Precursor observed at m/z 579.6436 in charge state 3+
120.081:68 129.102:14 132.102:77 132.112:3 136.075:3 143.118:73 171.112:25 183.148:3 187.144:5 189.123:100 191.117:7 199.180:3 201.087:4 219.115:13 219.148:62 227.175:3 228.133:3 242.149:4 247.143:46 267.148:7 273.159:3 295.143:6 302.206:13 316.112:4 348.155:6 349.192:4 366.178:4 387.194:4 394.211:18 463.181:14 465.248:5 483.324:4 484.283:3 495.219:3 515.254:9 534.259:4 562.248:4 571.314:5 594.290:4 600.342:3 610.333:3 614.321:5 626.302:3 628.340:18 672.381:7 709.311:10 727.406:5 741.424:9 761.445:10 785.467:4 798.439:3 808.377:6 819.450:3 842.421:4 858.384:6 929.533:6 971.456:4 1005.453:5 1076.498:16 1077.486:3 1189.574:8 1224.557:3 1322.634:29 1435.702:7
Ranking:
#1 VFFAEDVGSNKGAIIGL: confident, 99%
Elemental formula: C80H125N19O24 | Calculated monoisotopic mass: 1735.9145 Da | Error: -3.2 ppm | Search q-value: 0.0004 | Species: Homo sapiens | Residues whose order the peaks leave open: V1-F2, G8-G12
What each peak is:
120.081 68 imm(F)
129.102 14 n/a
132.102 77 y1+
132.112 3 n/a
136.075 3 n/a
143.118 73 n/a
171.112 25 y2-H2O+
183.148 3 n/a
187.144 5 n/a
189.123 100 y2+
191.117 7 n/a
199.180 3 int. II-CO
201.087 4 int. AE
219.115 13 n/a
219.148 62 a2+
227.175 3 int. II
228.133 3 n/a
242.149 4 int. GAI
247.143 46 b2+
267.148 7 int. FF-CO
273.159 3 n/a
295.143 6 int. FF
302.206 13 y3+
316.112 4 int. AED
348.155 6 int. FAE
349.192 4 n/a
366.178 4 int. FFA
387.194 4 int. GSNK
394.211 18 b3+
463.181 14 int. FAED
465.248 5 b4+
483.324 4 n/a
484.283 3 n/a
495.219 3 int. FFAE
515.254 9 n/a
534.259 4 n/a
562.248 4 n/a
571.314 5 n/a
594.290 4 b5+
600.342 3 n/a
610.333 3 n/a
614.321 5 n/a
626.302 3 b12++
628.340 18 n/a
672.381 7 n/a
709.311 10 b6+
727.406 5 n/a
741.424 9 n/a
761.445 10 n/a
785.467 4 n/a
798.439 3 n/a
808.377 6 n/a
819.450 3 n/a
842.421 4 n/a
858.384 6 n/a
929.533 6 y10+
971.456 4 n/a
1005.453 5 n/a
1076.498 16 n/a
1077.486 3 n/a
1189.574 8 n/a
1224.557 3 n/a
1322.634 29 b13+
1435.702 7 n/a

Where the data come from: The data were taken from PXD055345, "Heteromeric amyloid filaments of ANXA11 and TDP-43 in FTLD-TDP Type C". Biological source: Homo sapiens. The sample: material: prefrontal cortex, sarkosyl-insoluble filament extract; clinical group: FTLD-TDP type C; extract: sarkosyl-insoluble, chymotrypsin digest; fraction: 5. Proteins were digested with chymotrypsin. Instrument = Q Exactive Plus; fragmentation = HCD.